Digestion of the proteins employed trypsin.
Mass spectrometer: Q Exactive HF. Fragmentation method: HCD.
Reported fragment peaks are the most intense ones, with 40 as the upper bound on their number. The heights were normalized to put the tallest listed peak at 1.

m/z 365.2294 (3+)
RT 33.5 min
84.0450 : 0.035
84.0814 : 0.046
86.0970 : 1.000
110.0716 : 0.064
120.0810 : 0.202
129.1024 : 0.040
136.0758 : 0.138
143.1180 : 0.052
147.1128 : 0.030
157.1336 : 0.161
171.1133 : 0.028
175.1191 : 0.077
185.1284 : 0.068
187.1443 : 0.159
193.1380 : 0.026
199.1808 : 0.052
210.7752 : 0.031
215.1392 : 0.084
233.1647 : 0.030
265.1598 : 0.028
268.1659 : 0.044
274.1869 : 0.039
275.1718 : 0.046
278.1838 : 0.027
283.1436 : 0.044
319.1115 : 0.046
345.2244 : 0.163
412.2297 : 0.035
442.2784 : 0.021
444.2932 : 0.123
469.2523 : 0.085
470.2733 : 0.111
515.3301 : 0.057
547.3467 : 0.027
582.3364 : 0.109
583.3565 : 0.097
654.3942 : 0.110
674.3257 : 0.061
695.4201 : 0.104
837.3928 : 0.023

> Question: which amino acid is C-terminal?
K, that is, lysine.

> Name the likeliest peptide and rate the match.
1) LATLLLGHAGK (0.99)

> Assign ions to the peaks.
84.08 [imm(K-NH3)], 86.10 [imm(L/I)], 110.07 [imm(H)], 129.10 [y_1-H2O], 143.12 [internal-LG-CO], 147.11 [y_1], 157.13 [a_2], 171.11 [internal-LG], 185.13 [b_2], 187.14 [internal-TL-CO], 215.14 [internal-TL], 268.17 [b_3-H2O], 275.17 [y_3], 412.23 [y_4], 469.25 [y_5], 582.34 [y_6], 695.42 [y_7]

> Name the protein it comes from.
Exopolyphosphatase (ppx, Q0K8Z6), residues 412 to 422.